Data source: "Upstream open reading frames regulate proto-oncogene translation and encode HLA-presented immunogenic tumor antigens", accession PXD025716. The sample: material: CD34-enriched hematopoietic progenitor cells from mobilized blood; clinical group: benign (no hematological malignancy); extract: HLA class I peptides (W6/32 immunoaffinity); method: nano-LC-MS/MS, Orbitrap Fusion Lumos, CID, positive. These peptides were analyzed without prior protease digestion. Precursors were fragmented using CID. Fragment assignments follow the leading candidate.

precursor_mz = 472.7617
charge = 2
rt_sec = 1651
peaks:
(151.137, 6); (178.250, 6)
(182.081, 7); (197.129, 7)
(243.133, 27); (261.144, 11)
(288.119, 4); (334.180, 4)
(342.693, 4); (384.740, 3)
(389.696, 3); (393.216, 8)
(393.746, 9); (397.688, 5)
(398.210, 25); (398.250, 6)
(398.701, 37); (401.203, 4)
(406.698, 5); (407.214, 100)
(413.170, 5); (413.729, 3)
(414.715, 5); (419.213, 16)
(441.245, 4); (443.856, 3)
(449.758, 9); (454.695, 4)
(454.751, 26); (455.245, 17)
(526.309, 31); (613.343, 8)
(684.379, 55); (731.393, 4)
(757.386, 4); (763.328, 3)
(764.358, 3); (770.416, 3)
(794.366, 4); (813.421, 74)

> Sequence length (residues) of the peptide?
Length: 9 residues.

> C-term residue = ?
It is leucine or isoleucine (L/I).

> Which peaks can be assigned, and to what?
y2-H2O: 243.133
y2: 261.144
internal SAE: 288.119
b7-NH3++: 334.180
b7++: 342.693
b8-H2O++: 398.210
b4: 398.250
b8-NH3++: 398.701
y4-H2O: 401.203
b8++: 407.214
y4: 419.213
b5: 526.309
b6: 613.343
b7: 684.379
y7: 731.393
b8: 813.421

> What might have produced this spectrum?
GRIAQSAEL, secure, 99%

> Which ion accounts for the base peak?
For m/z 407.214, the assignment is b8++: the first 8 residues (GRIAQSAE), charge 2+.

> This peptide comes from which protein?
Microtubule-actin cross-linking factor 1, isoforms 6/7 (MACF1, O94854), residues 1536 to 1544.

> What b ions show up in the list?
b4, b5, b6, b7 and b8.